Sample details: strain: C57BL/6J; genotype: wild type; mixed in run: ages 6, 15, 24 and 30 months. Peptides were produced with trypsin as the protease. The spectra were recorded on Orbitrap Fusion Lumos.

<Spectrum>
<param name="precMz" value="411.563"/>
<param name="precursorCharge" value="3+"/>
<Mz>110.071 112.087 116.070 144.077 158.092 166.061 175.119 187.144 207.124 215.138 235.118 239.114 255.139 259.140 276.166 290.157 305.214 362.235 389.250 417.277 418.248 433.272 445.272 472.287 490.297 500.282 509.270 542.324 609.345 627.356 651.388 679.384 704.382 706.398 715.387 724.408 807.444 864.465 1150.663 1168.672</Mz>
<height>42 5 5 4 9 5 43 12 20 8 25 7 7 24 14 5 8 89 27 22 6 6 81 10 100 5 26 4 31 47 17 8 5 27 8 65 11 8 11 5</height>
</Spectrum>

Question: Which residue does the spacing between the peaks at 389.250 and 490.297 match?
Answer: Observed 101.047, residue mass 101.048, matched to threonine (T).

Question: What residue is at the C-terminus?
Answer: Arginine (R).

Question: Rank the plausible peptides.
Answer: (+304.21)-GM(+15.99)PHTITR - 0.99

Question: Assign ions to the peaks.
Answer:
110.07	H immonium
112.09	R-NH3 immonium
158.09	y1-NH3
175.12	y1
187.14	internal TI-CO
207.12	internal PH-CO
215.14	internal TI
235.12	internal PH
239.11	internal HT
259.14	y2-NH3
276.17	y2
305.21	whole tag
362.24	b1
389.25	y3
445.27	b2-CH4SO
472.29	y4-H2O
490.30	y4
509.27	b2
542.32	b3-CH4SO
609.35	y5-H2O
627.36	y5
679.38	b4-CH4SO
706.40	y6-H2O
724.41	y6
807.44	y7-CH4SO